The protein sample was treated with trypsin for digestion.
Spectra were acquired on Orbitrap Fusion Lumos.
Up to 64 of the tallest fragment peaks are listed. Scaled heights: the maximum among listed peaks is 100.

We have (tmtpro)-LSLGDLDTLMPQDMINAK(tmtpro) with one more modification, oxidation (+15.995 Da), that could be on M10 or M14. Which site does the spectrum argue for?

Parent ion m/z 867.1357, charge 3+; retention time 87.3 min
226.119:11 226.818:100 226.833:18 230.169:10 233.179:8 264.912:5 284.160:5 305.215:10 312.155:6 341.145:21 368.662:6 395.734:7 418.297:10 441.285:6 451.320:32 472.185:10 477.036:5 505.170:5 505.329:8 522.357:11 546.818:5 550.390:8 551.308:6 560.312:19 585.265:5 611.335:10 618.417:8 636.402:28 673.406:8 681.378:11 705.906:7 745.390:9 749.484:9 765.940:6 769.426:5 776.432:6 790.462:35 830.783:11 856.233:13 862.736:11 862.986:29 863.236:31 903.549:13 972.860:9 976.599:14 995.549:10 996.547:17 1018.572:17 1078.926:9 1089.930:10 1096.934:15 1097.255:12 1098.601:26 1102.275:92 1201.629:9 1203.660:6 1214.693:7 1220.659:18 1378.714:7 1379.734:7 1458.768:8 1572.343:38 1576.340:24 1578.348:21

The site is M10, and the peptide is written (tmtpro)-LSLGDLDTLM(ox)PQDMINAK(tmtpro). Evidence: y6 at 995.549, y8 at 1220.659 and b10 at 1379.734. Fits M10. Does not fit M14.

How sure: 0.99
Interpreted peaks: 451.320 is y1 | 522.357 is y2 | 636.402 is y3 | 749.484 is y4 | 995.549 is y6 | 1220.659 is y8 | 418.297 is b1 | 505.329 is b2 | 618.417 is b3 | 790.462 is b5 | 903.549 is b6 | 1018.572 is b7 | 1379.734 is b10 | 1214.693 is b9-H2O | 1458.768 is b11-H2O | 341.145 is int PQD | 472.185 is int PQDM | 305.215 is intact tag